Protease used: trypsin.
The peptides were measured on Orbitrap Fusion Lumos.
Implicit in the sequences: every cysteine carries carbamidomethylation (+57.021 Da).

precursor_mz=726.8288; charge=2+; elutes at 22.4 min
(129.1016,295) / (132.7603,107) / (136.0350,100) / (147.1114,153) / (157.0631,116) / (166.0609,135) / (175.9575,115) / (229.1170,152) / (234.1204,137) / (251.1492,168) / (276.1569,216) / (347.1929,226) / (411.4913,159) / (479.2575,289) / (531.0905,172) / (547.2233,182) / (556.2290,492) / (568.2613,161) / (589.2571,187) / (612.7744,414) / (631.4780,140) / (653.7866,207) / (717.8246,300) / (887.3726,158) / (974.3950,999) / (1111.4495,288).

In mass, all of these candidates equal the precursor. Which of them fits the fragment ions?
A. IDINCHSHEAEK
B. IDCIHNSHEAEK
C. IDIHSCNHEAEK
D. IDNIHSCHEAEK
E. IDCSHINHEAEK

Pick C, IDIHSCNHEAEK. b and y ions that find a matching peak: 9 for A, 7 for B, 12 for C, 7 for D and 7 for E.

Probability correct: 0.99
Annotated peaks: {"147.1114": "y1", "276.1569": "y2", "347.1929": "y3", "887.3726": "y7", "974.3950": "y8", "1111.4495": "y9", "556.2290": "y9(2+)", "612.7744": "y10(2+)", "229.1170": "b2", "479.2575": "b4", "589.2571": "b10(2+)", "653.7866": "b11(2+)", "129.1016": "y1-H2O", "547.2233": "y9-H2O(2+)", "717.8246": "precursor-H2O(2+)", "251.1492": "int IH"}